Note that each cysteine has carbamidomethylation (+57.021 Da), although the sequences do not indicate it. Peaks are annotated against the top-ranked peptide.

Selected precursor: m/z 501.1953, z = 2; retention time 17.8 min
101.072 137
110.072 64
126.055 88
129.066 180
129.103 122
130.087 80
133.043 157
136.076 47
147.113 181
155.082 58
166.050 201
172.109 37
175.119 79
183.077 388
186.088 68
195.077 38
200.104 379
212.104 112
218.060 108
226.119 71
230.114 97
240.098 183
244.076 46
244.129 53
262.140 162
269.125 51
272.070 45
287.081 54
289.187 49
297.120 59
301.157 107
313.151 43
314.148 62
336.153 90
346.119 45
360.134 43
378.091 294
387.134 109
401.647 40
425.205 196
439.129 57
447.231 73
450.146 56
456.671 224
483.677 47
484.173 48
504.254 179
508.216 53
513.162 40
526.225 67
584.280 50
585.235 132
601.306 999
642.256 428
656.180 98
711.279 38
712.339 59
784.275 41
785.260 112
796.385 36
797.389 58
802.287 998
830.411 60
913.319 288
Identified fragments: Q immonium (101.072), y1-H2O (129.103), y1-NH3 (130.087), C(cam) immonium (133.043), Y immonium (136.076), y1 (147.113), a2 (172.109), b2-NH3 (183.077), b2 (200.104), int CG (218.060), y2-H2O (244.129), y2 (262.140), int QCG (346.119), b3 (360.134), int CGC (378.091), y6^2 (401.647), y3 (425.205), int CYD (439.129), y7-H2O^2 (456.671), y4 (585.235), y5 (642.256), y6-H2O (784.275), y6-NH3 (785.260), y6 (802.287), y7-NH3 (913.319)
Potential peptides:
- AQCGCYDK: 99%
Modifications: only the fixed ones; Elemental formula: C39H60N12O15S2; Error: +1.8 ppm; Explained intensity: 55%; Bond coverage: 6 of 7; Measured neutral mass: 1000.376 Da; Residues the ladder does not order: A1-Q2

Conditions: The sample derives from Homo sapiens. Recorded for this sample: material: stimulated saliva; extract: LysC and trypsin digest; method: nano-LC C18 reversed phase, Q Exactive HF, top12 DDA HCD. Fragmentation technique: HCD.